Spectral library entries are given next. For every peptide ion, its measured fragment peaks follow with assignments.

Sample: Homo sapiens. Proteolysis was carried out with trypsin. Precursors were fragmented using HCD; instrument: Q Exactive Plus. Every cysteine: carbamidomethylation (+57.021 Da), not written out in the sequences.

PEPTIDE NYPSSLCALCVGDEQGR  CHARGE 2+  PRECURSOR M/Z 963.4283
```
mass:134.992, abundance:115
mass:136.075, abundance:198, annotation:immonium Y
mass:146.059, abundance:42
mass:157.097, abundance:45, annotation:VG internal
mass:167.080, abundance:43, annotation:PS-H2O internal
mass:176.019, abundance:63
mass:178.053, abundance:359
mass:185.091, abundance:50, annotation:PS internal
mass:210.024, abundance:999
mass:210.044, abundance:57
mass:212.020, abundance:56
mass:232.139, abundance:73, annotation:y2
mass:233.091, abundance:57
mass:236.101, abundance:38
mass:250.117, abundance:511, annotation:a2
mass:254.111, abundance:254, annotation:PSS-H2O internal
mass:272.123, abundance:126, annotation:PSS internal
mass:278.112, abundance:71, annotation:b2
mass:357.211, abundance:49
mass:360.198, abundance:78, annotation:y3
mass:367.196, abundance:52
mass:385.209, abundance:40, annotation:PSSL internal
mass:489.239, abundance:222, annotation:y4
mass:545.235, abundance:38, annotation:PSSLC internal
mass:588.282, abundance:52
mass:604.268, abundance:57, annotation:y5
mass:616.271, abundance:47, annotation:PSSLCA internal
mass:661.286, abundance:439, annotation:y6
mass:760.359, abundance:239, annotation:y7
mass:824.877, abundance:130, annotation:y15^2
mass:920.384, abundance:527, annotation:y8
mass:1033.463, abundance:267, annotation:y9
mass:1104.503, abundance:414, annotation:y10
mass:1264.534, abundance:557, annotation:y11
mass:1377.624, abundance:155, annotation:y12
mass:1464.630, abundance:71, annotation:y13
mass:1551.695, abundance:128, annotation:y14
mass:1631.730, abundance:44, annotation:y15-NH3
mass:1648.739, abundance:278, annotation:y15
mass:1832.247, abundance:43
```
ID confidence: 99%